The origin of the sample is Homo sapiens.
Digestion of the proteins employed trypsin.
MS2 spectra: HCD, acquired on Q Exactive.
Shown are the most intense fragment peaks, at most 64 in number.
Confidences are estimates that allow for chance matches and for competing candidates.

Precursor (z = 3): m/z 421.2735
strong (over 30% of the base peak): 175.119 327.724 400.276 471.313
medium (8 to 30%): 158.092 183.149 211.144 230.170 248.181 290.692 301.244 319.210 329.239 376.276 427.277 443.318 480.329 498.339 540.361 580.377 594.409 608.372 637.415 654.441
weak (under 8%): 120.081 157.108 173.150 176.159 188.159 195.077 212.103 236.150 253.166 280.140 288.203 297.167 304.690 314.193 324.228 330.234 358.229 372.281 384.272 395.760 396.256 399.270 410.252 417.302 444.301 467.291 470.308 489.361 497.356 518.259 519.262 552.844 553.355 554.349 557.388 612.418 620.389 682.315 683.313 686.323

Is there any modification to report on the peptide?
Yes, it is modified: a TMT 6/10/11-plex tag on the N-terminus.

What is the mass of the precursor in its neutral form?
Taking the proton mass 1.00728 off the m/z and then multiplying by 3 gives 1260.799 Da.

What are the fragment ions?
- y1-H2O, 157.108
- y1-NH3, 158.092
- y1, 175.119
- int PI-CO, 183.149
- int PI, 211.144
- intact tag, 230.170
- int AAH, 280.140
- a1, 301.244
- b4++, 304.690
- y2-NH3, 314.193
- y5-NH3++, 319.210
- int PIL, 324.228
- y5++, 327.724
- b1, 329.239
- a2, 372.281
- y6++, 396.256
- b2, 400.276
- y3-NH3, 427.277
- a3, 443.318
- y3, 444.301
- y8++, 467.291
- b3, 471.313
- int PILR, 480.329
- y4-NH3, 540.361
- y4, 557.388
- a4, 580.377
- b4, 608.372
- y5-NH3, 637.415
- y5, 654.441

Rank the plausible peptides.
[+229.1629]-VAAHPILRR
Match probability: 0.99

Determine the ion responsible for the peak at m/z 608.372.
The peak at m/z 608.372 is assigned to b4, which represents the first 4 residues (VAAH), charge 1+.

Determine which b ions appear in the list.
b1, b2, b3 and b4.

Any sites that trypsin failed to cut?
1, located after R8.